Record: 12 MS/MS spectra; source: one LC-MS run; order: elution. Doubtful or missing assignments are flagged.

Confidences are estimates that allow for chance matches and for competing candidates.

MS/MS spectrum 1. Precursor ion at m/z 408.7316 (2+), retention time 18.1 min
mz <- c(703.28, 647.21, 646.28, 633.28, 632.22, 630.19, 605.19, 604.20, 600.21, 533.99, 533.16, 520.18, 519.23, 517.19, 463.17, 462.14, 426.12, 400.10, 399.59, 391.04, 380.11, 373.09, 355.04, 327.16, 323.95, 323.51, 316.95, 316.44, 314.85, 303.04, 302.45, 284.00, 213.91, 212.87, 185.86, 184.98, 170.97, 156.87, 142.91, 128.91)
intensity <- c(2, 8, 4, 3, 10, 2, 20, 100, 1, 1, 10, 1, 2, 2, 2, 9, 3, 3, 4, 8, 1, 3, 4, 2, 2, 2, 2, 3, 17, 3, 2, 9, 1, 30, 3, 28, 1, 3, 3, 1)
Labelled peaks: a2 = 184.98 | b2 = 212.87 | b3 = 284.00 | b4 = 355.04 | y3-H2O = 373.09 | y3 = 391.04 | precursor-H2O++ = 399.59 | b5 = 426.12 | y4 = 462.14 | y4 13C = 463.17 | y5 = 533.16 | y5 13C = 533.99 | y6 = 604.20 | y6 13C = 605.19 | y7 = 703.28
Best candidate: IVAAASER, 85%
Elemental formula: C34H61N11O12
Precursor error: -1.8 ppm

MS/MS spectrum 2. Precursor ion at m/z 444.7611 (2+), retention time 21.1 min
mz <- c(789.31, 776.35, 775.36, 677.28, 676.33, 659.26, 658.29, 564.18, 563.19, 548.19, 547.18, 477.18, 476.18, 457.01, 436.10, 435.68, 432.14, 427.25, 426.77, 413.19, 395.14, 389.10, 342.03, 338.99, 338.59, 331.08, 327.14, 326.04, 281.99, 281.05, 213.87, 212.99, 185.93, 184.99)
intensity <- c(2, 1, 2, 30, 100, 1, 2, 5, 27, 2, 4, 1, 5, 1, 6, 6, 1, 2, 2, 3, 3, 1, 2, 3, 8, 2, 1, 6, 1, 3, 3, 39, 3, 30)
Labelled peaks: none made
Best candidate: not identified

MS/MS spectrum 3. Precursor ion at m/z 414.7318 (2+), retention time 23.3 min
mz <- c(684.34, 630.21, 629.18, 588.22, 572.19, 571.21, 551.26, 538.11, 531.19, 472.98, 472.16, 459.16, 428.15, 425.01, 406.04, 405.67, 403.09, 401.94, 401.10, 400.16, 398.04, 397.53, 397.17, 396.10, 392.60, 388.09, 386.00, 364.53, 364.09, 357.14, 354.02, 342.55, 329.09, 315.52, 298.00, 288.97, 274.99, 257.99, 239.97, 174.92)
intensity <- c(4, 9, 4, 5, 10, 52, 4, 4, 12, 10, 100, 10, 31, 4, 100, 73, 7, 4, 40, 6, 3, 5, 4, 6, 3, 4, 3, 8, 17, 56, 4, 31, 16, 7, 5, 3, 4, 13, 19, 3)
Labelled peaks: y1 = 174.92 | b3-H2O = 239.97 | b3 = 257.99 | a4 = 329.09 | y6++ = 342.55 | b4 = 357.14 | a5 = 400.16 | y3 = 401.10 | y3 13C = 401.94 | precursor-H2O++ = 406.04 | b5 = 428.15 | y4 = 472.16 | y4 13C = 472.98 | y5 = 571.21 | y5 13C = 572.19 | y6 = 684.34
Best candidate: GSLVAPER, 95%
Elemental formula: C35H61N11O12
Precursor error: -1.3 ppm

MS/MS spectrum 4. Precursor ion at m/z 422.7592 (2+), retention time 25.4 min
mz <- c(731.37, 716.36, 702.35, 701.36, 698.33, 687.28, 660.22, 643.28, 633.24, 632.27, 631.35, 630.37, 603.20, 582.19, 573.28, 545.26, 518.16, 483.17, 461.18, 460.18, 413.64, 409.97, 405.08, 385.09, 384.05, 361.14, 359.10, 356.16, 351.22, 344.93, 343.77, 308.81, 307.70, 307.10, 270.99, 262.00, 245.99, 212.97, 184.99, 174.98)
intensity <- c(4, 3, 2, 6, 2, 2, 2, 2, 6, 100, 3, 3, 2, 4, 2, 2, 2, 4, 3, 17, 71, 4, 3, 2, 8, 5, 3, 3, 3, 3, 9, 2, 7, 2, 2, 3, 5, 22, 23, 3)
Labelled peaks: a2 = 184.99 | b2 = 212.97 | y2 = 245.99 | precursor-H2O++ = 413.64 | y6 = 632.27 | y6 13C = 633.24 | b7 = 698.33 | y7 = 731.37
Best candidate: IVSEAVVK, 80%

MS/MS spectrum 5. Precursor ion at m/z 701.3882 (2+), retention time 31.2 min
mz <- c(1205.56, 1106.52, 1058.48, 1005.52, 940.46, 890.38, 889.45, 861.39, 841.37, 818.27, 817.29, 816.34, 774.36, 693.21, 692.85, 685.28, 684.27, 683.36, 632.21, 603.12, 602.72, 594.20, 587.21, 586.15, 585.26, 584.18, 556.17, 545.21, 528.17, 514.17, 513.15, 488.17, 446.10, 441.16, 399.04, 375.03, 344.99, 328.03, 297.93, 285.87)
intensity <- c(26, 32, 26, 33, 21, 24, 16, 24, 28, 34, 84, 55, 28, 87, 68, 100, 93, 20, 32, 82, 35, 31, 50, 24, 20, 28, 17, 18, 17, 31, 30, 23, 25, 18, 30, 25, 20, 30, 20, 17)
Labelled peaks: none made
Best candidate: unidentified

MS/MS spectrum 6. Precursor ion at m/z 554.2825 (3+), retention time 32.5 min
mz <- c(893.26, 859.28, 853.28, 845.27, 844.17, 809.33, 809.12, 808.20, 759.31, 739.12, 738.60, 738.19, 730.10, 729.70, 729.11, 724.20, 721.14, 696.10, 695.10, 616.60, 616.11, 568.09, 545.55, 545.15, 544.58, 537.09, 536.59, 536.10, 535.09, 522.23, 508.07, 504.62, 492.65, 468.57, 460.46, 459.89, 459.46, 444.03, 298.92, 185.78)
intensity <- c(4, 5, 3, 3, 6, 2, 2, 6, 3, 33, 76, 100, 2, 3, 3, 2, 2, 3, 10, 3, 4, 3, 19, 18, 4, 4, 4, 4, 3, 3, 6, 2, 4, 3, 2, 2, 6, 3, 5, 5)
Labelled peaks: y10++ = 616.11 | y6 = 724.20 | y12++ = 738.19 | b7 = 808.20 | b7 13C = 809.12 | y7 = 853.28
Best candidate: GKPFHLQEGDYIEK, 30%

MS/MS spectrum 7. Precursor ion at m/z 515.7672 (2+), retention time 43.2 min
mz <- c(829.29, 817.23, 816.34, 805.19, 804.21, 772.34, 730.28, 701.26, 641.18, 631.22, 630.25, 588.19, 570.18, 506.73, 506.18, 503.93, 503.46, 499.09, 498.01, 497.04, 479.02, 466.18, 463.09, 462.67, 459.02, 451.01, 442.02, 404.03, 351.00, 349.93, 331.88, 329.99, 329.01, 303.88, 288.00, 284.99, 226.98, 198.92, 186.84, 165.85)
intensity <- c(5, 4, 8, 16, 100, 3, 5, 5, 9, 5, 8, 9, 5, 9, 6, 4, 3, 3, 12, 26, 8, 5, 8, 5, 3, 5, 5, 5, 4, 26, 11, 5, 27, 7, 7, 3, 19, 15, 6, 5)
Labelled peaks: a2 = 198.92 | b2 = 226.98 | precursor-H2O++ = 506.73 | y4 = 570.18 | y5 = 641.18 | y6 = 804.21 | y6 13C = 805.19
Best candidate: IIYAYEMK, 70%

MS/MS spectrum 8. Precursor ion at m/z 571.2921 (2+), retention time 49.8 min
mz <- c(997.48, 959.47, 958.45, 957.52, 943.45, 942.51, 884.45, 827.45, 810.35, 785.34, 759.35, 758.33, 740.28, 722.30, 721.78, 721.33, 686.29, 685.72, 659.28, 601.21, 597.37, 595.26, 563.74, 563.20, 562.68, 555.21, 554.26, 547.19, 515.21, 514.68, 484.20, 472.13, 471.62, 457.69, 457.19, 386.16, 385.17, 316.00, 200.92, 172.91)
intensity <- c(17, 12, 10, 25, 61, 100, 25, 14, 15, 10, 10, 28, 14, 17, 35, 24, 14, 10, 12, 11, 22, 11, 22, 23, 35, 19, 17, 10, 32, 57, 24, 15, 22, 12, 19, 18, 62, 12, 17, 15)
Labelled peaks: none made
Best candidate: no confident match

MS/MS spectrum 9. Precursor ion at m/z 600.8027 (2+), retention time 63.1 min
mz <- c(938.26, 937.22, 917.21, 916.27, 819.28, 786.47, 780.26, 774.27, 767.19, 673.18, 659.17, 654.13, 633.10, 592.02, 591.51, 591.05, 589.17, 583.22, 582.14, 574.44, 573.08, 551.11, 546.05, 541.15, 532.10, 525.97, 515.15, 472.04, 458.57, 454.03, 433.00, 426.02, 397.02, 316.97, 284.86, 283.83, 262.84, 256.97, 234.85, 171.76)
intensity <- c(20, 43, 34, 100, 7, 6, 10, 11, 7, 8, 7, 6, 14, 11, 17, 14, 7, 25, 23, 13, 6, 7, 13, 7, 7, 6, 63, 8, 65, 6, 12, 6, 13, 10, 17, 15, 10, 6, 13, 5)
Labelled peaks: b2 = 171.76 | a3 = 256.97 | b3 = 284.86 | y5++ = 316.97 | y7++ = 458.57 | y8++ = 515.15 | y4 = 532.10 | b5-NH3 = 551.11 | precursor-H2O++ = 591.51 | y5 = 633.10 | b7-H2O = 780.26 | y6 = 819.28 | y7 = 916.27 | y7 13C = 917.21
Best candidate: GNLPWTELDR, 85%
Elemental formula: C53H81N15O17
Precursor error: -2.2 ppm

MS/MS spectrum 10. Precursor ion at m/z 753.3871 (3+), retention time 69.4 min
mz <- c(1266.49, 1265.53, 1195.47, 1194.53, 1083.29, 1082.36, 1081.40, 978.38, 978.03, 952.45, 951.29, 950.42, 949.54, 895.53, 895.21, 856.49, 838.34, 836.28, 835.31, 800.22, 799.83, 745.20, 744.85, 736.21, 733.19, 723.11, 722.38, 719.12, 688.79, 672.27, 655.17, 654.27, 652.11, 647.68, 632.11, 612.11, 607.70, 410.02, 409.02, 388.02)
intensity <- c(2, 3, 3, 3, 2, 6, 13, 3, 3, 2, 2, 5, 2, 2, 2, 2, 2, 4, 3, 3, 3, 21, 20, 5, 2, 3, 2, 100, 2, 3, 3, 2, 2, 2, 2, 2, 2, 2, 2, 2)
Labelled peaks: none made
Best candidate: no confident match

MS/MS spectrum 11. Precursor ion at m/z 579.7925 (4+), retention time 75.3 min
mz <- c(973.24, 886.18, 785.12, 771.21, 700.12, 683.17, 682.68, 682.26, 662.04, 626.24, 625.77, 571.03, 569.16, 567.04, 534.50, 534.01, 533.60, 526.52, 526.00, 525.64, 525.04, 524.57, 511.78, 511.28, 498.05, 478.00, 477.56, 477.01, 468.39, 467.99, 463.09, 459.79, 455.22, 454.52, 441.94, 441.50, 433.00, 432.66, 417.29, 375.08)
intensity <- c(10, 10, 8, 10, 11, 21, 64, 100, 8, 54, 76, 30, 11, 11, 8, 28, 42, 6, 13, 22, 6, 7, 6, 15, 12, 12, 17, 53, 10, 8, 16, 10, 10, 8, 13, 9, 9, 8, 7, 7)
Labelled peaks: y7++ = 375.08 | b8++ = 441.94 | y9++ = 526.00 | b10++ = 533.60 | y11++ = 626.24 | b7 = 785.12
Best candidate: SSPHDFNPALVTWDGLHGLPR, 55%; alternatively PSSHDFNPALVTWDGLHGLPR, 30%

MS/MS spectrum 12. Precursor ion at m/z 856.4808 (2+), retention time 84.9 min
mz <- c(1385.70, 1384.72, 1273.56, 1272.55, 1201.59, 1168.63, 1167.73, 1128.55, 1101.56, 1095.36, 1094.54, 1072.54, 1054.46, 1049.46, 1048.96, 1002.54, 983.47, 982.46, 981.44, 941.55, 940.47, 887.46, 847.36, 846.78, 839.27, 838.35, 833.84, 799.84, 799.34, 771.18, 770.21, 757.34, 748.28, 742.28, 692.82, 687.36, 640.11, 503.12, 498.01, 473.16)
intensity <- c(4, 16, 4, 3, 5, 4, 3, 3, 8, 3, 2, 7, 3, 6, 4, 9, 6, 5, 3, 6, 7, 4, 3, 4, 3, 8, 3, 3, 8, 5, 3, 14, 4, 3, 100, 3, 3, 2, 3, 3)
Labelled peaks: y14++ = 692.82 | y15++ = 757.34 | y10 = 1002.54 | y11 = 1101.56 | y14 = 1384.72 | y14 13C = 1385.70
Best candidate: VVEPGEVESLTLGLAAK, 45%

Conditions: Species: Rhizobium cf. leguminosarum. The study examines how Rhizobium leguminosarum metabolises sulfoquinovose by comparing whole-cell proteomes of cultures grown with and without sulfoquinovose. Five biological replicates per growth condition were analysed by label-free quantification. Sample details: material: whole cell lysate; treatment: sulfoquinovose. Cleavage enzyme: trypsin. The instrument was LTQ Orbitrap Elite, and the fragmentation method was CID. Fragments were measured at unit resolution, so match them within 0.5 m/z.